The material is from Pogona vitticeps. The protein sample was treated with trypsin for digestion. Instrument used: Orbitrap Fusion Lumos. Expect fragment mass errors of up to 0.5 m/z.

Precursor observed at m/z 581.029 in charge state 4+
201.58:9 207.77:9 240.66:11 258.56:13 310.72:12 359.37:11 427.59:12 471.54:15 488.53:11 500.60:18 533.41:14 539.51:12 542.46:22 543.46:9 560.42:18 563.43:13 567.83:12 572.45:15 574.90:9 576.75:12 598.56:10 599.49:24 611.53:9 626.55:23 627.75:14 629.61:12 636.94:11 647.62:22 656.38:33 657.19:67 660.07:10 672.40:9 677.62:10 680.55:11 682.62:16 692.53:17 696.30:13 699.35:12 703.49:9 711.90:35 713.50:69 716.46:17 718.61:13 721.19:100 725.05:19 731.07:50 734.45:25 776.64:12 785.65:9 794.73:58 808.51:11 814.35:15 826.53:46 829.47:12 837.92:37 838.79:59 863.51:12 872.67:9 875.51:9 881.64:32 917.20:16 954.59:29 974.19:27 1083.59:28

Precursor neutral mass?
2320.087 Da, the result of (m/z minus 1.00728) times 4.

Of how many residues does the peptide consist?
20 residues in total.

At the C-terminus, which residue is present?
K (lysine).

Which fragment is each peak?
539.51 is y4 | 626.55 is y5 +S | 713.50 is y6 +S | 826.53 is y7 +L | 954.59 is y8 +K | 1083.59 is y9 +E | 656.38 is y11 2+ +DI | 721.19 is y12 2+ +E | 794.73 is y13 2+ +F | 837.92 is y14 2+ +S | 917.20 is y16 2+ +AS | 974.19 is y17 2+ +N | 731.07 is y19 3+ +DK | 560.42 is b5 | 734.45 is b7 +SS | 563.43 is b10 2+ +FED | 716.46 is b7-H2O | 863.51 is b8-H2O | 542.46 is b5-H2O or y9 2+ | 881.64 is y15 2+ or b8 | 576.75 is parent-H2O 4+

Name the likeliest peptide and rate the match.
MDKNASSFEDIEKLSSTYQK (confidence 99%)

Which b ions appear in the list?
b5, b7 and b10.

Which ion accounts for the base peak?
At m/z 721.19: y12 2+, corresponding to the last 12 residues (EDIEKLSSTYQK), charge 2+.